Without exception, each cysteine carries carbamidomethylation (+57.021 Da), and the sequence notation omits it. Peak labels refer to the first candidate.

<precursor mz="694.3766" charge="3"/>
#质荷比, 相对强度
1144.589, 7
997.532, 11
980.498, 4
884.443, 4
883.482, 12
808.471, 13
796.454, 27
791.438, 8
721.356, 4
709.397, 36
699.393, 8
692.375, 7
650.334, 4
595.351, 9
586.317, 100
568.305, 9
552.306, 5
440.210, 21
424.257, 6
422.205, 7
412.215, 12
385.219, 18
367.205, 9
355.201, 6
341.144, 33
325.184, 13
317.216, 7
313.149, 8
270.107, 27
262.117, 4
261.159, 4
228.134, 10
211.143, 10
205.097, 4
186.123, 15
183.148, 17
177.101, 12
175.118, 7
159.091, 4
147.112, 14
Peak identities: 147.11 [y1 +K]; 317.22 [y3 +AV]; 586.32 [y6 +PGD]; 699.39 [y7 +L]; 796.45 [y8 +P]; 883.48 [y9 +S]; 997.53 [y10 +N]; 1144.59 [y11 +F]; 385.22 [b5]; 595.35 [b7 +PL]; 709.40 [b8 +N]; 355.20 [b8++]; 808.47 [b9 +V]; 568.31 [y6-H2O]; 980.50 [y10-NH3]; 367.21 [b5-H2O]; 692.38 [b8-NH3]; 791.44 [b9-NH3]; 183.15 [int(PL-CO)]; 186.12 [int(GK)]; 211.14 [int(PL)]; 228.13 [int(LN)]; 262.12 [int(FN)]; 270.11 [int(PGD)]; 325.18 [int(PLN)]; 341.14 [int(PGDA)]; 412.22 [int(NSPL)]; 440.21 [int(PGDAV)]
Top hit: GAGKAPLNVQFNSPLPGDAVK with an M+1 precursor
Confidence: 90%
Calculated monoisotopic mass: 2079.1113 Da; Intensity explained: 87%; Protein's organism: Homo sapiens; Observed mass: 2080.108 Da (M+1 peak); Order taken from the database: G1-A5, P6-L7, P16-D18, A19-V20

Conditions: Organism: Homo sapiens. Sample conditions: material: colon mucosa biopsy; clinical group: rheumatoid arthritis, gastrointestinal healthy; method: label-free LC-MS/MS, Q Exactive Plus, positive DDA. Digestion: trypsin. How were the ions fragmented? By HCD.